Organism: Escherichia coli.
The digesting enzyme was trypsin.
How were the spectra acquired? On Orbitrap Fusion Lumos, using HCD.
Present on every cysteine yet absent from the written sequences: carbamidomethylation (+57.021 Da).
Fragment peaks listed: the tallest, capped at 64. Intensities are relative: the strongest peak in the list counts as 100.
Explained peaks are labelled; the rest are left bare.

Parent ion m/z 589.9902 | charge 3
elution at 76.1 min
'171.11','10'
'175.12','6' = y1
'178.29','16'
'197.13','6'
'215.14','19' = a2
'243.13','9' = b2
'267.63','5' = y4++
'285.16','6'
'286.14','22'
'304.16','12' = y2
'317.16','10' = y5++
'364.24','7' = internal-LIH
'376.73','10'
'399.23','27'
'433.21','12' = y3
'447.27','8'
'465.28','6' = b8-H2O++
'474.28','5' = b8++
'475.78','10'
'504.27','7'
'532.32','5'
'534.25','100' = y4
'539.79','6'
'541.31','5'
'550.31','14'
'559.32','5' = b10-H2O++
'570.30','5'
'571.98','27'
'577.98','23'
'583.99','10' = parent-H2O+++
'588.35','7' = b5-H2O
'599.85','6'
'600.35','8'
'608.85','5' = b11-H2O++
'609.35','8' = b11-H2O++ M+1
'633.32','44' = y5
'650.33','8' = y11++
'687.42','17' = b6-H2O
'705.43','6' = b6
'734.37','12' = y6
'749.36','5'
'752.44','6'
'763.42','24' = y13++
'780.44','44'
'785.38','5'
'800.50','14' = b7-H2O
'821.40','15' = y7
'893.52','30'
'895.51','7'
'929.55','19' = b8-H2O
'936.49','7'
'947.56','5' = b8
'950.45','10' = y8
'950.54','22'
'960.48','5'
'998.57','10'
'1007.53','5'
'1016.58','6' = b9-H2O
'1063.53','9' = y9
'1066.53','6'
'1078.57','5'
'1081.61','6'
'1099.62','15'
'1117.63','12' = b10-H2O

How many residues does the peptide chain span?
The peptide is 15 residues long.

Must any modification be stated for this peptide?
The answer is no.

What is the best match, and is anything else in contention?
EILIHVLESTVTEER
How sure: 0.99

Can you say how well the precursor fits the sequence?
The theoretical m/z is 589.9878, which gives an error of +4.1 ppm.

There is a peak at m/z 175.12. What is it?
The ion y1 accounts for m/z 175.12: the last residue (R), charge 1+.